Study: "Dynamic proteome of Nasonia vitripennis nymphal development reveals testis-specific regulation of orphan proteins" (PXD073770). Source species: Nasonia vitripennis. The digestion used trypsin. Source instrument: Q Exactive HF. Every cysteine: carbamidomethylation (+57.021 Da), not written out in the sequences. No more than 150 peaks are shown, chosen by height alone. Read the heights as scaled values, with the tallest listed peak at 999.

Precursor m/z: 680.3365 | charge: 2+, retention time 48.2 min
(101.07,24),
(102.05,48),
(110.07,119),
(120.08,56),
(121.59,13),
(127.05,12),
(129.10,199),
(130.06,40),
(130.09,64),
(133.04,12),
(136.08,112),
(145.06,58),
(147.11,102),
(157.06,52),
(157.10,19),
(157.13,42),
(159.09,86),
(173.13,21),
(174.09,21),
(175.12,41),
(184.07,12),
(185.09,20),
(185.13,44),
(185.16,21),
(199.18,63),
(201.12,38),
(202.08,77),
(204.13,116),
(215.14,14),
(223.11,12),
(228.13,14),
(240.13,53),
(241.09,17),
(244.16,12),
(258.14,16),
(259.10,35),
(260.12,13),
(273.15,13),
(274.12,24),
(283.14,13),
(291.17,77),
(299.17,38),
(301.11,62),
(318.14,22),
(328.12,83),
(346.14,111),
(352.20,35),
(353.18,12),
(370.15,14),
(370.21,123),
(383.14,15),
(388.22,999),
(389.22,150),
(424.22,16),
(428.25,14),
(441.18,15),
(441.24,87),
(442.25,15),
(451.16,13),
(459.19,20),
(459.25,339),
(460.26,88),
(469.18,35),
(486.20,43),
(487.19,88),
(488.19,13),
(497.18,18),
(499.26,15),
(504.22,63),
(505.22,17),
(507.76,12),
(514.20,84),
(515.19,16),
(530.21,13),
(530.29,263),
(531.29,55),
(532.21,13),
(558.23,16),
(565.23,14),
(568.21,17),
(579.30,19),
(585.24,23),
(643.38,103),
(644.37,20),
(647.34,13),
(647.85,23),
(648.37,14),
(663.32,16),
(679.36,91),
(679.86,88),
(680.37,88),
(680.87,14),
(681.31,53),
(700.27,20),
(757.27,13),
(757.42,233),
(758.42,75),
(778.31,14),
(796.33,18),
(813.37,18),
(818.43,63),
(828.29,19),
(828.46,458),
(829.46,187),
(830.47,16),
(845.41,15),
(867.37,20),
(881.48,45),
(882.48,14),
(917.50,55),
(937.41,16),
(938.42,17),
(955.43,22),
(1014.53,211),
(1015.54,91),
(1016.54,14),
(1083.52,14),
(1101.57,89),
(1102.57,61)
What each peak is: b_2-H2O 127.05, y_1-H2O 129.10, y_1-NH3 130.09, b_2 145.06, y_1 147.11, internal PS-CO 157.10, internal LA-CO 157.13, immonium W 159.09, internal SN-CO 174.09, internal SN-H2O 184.07, internal PS 185.09, internal LA 185.13, internal SN 202.08, y_2 204.13, internal NL 228.13, internal AAP 240.13, b_3-H2O 241.09, b_3 259.10, y_3-H2O 273.15, internal SW 274.12, y_3 291.17, internal ANL 299.17, a_4 318.14, b_4-H2O 328.12, b_4 346.14, y_4-H2O 370.21, y_4 388.22, y_4 isotope 389.22, y_5-H2O 441.24, y_5-H2O isotope 442.25, y_5 459.25, y_5 isotope 460.26, y_10-NH3²⁺ 499.26, a_5 504.22, a_5 isotope 505.22, b_5-H2O 514.20, b_5-NH3 515.19, y_6 530.29, y_6 isotope 531.29, b_5 532.21, b_6-H2O 585.24, y_7 643.38, y_7 isotope 644.37, b_7-NH3 700.27, y_8 757.42, y_8 isotope 758.42, y_9 828.46, y_9 isotope 829.46, b_10-NH3 955.43, y_10 1014.53, y_10 isotope 1015.54, y_10 2nd isotope 1016.54, y_11 1101.57, y_11 isotope 1102.57
Putative IDs: {"GSNSWANLAAPSGK": "high"}
Modifications: none
Elemental formula: C58H90N18O20
Calculated mass: 1358.6579 Da
Precursor mass error: +0.4 ppm
Share of listed intensity explained: 73%
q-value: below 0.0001
Source protein: Cytoplasmic aconitate hydratase (A0A7M7TAC9)
Position in protein: 622-635
Taxon: Nasonia vitripennis
Precursor neutral mass: 1358.658 Da
Order taken from the database: G1-S2